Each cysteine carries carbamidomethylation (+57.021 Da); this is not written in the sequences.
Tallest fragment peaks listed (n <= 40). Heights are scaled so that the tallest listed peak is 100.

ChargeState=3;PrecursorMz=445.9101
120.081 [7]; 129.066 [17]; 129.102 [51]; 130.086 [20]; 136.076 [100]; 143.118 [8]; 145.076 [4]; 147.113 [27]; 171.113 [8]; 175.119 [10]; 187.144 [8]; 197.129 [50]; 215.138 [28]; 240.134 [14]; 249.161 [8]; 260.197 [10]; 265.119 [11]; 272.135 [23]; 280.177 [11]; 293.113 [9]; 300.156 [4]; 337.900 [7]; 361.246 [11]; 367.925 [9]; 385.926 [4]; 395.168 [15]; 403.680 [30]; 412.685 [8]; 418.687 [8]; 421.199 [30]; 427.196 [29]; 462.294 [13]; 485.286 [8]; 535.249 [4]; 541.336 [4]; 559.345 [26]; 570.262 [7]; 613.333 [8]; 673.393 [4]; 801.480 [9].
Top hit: EIYEKNPTTIK, very strong, 99%
Molecular formula: C60H98N14O20
Theoretical neutral mass: 1334.7082 Da
Matched intensity: 52%
Measured neutral mass: 1334.708 Da
Specificity: one end was not made by the enzyme
Ion assignments:
129.10  y1-18
130.09  y1-17
136.08  immonium Y
147.11  y1
215.14  a2
260.20  y2
265.12  YE-28 internal
280.18  y5^2
293.11  YE internal
300.16  PTT internal
361.25  y3
462.29  y4
535.25  b4
541.34  y5-18
559.35  y5
673.39  y6
801.48  y7

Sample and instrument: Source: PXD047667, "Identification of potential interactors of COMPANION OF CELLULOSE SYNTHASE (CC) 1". Biological source: Arabidopsis thaliana. Proteins were subjected to digestion with trypsin. Fragmentation: HCD; instrument: Q Exactive HF.